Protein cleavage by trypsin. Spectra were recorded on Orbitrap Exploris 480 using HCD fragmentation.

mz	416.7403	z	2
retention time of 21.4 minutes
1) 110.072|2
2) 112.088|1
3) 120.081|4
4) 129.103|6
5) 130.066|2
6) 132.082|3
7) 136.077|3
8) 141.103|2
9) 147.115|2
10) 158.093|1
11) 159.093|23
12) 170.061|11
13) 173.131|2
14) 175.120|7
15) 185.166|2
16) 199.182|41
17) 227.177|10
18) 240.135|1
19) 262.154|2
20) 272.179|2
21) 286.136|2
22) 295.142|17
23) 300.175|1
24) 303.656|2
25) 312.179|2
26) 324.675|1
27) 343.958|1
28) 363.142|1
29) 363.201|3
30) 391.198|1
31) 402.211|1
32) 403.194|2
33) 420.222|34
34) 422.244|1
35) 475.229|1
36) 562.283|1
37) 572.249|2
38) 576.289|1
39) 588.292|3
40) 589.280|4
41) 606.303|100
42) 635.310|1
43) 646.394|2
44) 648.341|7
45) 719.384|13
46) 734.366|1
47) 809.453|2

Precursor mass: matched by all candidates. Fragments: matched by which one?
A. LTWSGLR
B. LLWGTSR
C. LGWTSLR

B - LLWGTSR. Ion types: b and y; matched: 2 for A, 8 for B and 2 for C.

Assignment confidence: firm
Peak annotations: 606.303 is y5 | 199.182 is a2 | 420.222 is y4 | 159.093 is imm. W | 295.142 is y5-NH3++ | 719.384 is y6 | 227.177 is b2 | 175.120 is y1 | 589.280 is y5-NH3 | 363.201 is y3 | 588.292 is y5-H2O | 303.656 is y5++ | 403.194 is y4-NH3 | 272.179 is internal LW-CO | 262.154 is y2 | 402.211 is y4-H2O | 300.175 is internal LW | 158.093 is y1-NH3 | 112.088 is imm. R-NH3